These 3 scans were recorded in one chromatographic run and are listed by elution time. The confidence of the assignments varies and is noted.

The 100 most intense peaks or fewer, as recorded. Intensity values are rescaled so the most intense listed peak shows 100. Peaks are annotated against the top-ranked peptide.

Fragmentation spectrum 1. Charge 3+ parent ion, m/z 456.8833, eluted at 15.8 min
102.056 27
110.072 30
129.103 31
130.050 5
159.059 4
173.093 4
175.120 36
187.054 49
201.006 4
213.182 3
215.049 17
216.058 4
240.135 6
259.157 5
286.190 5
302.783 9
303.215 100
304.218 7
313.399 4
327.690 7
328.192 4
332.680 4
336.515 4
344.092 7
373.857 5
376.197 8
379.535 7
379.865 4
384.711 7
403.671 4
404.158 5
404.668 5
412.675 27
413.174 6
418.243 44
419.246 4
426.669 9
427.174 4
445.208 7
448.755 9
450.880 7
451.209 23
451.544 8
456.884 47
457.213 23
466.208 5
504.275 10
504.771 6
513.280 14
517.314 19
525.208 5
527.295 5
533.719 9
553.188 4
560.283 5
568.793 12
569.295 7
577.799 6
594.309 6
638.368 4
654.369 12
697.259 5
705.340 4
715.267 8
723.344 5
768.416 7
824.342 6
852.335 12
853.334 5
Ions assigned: imm E = 102.06, imm H = 110.07, y1 = 175.12, a2 = 187.05, b2 = 215.05, y4++ = 259.16, y2-NH3 = 286.19, y2 = 303.22, y2 isotope = 304.22, y5++ = 327.69, y5++ isotope = 328.19, b3 = 344.09, y6-NH3++ = 376.20, y6++ = 384.71, y3 = 418.24, y3 isotope = 419.25, b7++ = 426.67, b7++ isotope = 427.17, y7++ = 448.76, prec-H2O+++ = 450.88, prec-NH3+++ = 451.21, prec-NH3+++ isotope = 451.54, prec+++ = 456.88, internal NHVD = 466.21, y8-H2O++ = 504.28, y8-H2O++ isotope = 504.77, y8++ = 513.28, y4 = 517.31, b9-NH3++ = 525.21, b9++ = 533.72, y9-H2O++ = 568.79, y9-H2O++ isotope = 569.30, y9++ = 577.80, y5 = 654.37, b6-H2O = 697.26, b6 = 715.27, y6 = 768.42, a7 = 824.34, b7 = 852.34, b7 isotope = 853.33
Candidate: C[Pyro-carbamidomethyl]AEEKNHVDKR
How sure: 0.75

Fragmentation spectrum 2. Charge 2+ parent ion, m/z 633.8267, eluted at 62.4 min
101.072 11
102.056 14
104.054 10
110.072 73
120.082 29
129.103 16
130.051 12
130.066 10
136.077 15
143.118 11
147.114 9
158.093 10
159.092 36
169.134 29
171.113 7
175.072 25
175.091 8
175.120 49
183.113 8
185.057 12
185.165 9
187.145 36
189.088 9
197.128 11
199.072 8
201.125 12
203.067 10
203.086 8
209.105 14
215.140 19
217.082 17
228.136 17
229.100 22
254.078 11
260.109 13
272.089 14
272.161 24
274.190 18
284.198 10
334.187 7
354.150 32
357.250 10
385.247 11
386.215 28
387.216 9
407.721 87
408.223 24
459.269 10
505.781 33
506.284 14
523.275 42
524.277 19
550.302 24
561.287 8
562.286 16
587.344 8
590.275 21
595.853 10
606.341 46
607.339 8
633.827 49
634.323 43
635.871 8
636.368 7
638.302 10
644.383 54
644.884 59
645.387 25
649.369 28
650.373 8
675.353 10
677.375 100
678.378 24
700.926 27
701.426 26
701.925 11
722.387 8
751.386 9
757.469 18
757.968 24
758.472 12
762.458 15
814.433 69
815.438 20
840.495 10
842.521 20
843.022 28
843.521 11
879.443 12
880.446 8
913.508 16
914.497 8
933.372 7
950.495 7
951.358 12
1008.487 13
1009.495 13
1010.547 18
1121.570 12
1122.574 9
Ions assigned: imm H = 110.07, imm F = 120.08, y1-NH3 = 158.09, y1 = 175.12, a2 = 229.10, internal PVH = 334.19, b3 = 354.15, y7++ = 407.72, y7++ isotope = 408.22, y4 = 459.27, y9++ = 505.78, y9++ isotope = 506.28, a5 = 562.29, b5 = 590.28, y5 = 606.34, y5 isotope = 607.34, prec++ = 633.83, prec++ isotope = 634.32, y6 = 677.38, y6 isotope = 678.38, y7 = 814.43, y7 isotope = 815.44, y8 = 913.51, y9 = 1010.55
Candidate: C[Pyro-carbamidomethyl]IPVHAFNGLR
How sure: 0.75

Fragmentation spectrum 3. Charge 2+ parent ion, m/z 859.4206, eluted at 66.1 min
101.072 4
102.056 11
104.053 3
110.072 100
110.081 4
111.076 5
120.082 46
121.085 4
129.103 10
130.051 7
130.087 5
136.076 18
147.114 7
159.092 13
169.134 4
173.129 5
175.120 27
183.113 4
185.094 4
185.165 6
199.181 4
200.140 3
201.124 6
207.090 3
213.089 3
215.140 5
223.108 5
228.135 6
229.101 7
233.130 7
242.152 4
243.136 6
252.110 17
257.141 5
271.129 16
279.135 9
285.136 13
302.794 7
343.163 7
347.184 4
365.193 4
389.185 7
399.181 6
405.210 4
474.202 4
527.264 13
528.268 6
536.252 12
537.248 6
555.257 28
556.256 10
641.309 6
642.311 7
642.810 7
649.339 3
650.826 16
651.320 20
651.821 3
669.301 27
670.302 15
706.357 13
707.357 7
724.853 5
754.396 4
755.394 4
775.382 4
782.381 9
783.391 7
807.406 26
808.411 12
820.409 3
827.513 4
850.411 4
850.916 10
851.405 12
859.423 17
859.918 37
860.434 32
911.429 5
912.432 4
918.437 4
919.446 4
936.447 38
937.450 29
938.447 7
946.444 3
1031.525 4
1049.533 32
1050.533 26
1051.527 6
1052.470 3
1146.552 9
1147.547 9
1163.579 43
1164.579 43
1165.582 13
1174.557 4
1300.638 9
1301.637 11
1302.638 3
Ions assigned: imm E = 102.06, imm M = 104.05, imm H = 110.07, imm H isotope = 111.08, imm F = 120.08, imm F isotope = 121.09, y1 = 175.12, internal NI-CO = 200.14, internal NI = 228.14, a2 = 243.14, internal HN = 252.11, internal FH-CO = 257.14, b2 = 271.13, internal FH = 285.14, internal HNI = 365.19, internal FHN = 399.18, y3 = 405.21, a4 = 527.26, a4 isotope = 528.27, y4 = 536.25, b4-H2O = 537.25, b4 = 555.26, b4 isotope = 556.26, a5 = 641.31, y11-NH3++ = 642.31, y11-NH3++ isotope = 642.81, y5 = 649.34, y11++ = 650.83, b5 = 669.30, b5 isotope = 670.30, y6 = 706.36, y6 isotope = 707.36, a6 = 754.40, a6 isotope = 755.39, b6 = 782.38, b6 isotope = 783.39, y7 = 807.41, y7 isotope = 808.41, prec-H2O++ = 850.41, prec++ = 859.42, b7 = 911.43, b7 isotope = 912.43, y8-H2O = 918.44, y8-H2O isotope = 919.45, y8 = 936.45, y8 isotope = 937.45, y8 2nd isotope = 938.45, y9-H2O = 1031.53, y9 = 1049.53, y9 isotope = 1050.53, y9 2nd isotope = 1051.53, b9-NH3 = 1052.47, y10-NH3 = 1146.55, y10-NH3 isotope = 1147.55, y10 = 1163.58, b10-H2O = 1164.58, b10-H2O isotope = 1165.58, y11 = 1300.64, y11 isotope = 1301.64, y11 2nd isotope = 1302.64
Candidate: [Formyl]-LEFHNIETGIMTER
How sure: 0.85

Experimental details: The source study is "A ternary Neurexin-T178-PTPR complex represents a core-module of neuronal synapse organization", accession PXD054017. The study covers Mus musculus and Rattus norvegicus. Protein cleavage by trypsin. MS2 fragmentation method: HCD.